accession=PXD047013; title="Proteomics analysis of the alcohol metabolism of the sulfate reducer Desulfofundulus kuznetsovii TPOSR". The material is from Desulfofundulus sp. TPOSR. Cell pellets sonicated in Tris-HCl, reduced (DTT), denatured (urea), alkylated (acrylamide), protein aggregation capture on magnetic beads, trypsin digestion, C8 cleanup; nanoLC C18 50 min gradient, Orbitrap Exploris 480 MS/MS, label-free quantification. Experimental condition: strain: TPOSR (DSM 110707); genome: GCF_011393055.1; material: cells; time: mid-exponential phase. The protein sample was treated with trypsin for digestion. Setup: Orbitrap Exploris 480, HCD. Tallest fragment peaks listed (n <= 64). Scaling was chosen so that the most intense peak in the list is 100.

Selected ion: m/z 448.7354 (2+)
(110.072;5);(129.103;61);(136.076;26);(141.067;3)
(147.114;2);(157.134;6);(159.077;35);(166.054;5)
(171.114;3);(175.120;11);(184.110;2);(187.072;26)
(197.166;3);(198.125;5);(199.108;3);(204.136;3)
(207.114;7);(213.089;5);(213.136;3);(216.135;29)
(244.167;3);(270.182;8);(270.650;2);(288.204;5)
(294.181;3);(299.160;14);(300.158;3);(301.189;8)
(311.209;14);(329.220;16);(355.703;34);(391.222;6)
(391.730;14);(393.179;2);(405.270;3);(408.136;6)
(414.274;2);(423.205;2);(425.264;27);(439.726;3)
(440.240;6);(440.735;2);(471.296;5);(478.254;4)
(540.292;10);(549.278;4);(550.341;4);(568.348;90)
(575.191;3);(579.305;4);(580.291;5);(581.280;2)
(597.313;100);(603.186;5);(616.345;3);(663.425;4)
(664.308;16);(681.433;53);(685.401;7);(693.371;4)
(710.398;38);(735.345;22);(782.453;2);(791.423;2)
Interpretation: DALGDHIR - high
Bond coverage: 7 of 7
From protein: Adenylosuccinate synthetase (purA, A0A1M6D4E7)
Assignments: 597.313 = y5, 710.398 = y6, 159.077 = a2, 355.703 = y6^2, 425.264 = y3, 187.072 = b2, 299.160 = y5^2, 175.120 = y1, 540.292 = y4, 391.222 = y7^2, 580.291 = y5-NH3, 288.204 = y2, 110.072 = imm. H, 693.371 = y6-NH3, 579.305 = y5-H2O, 171.114 = int. LG, 300.158 = b3, 439.726 = p-H2O^2, 270.650 = y4^2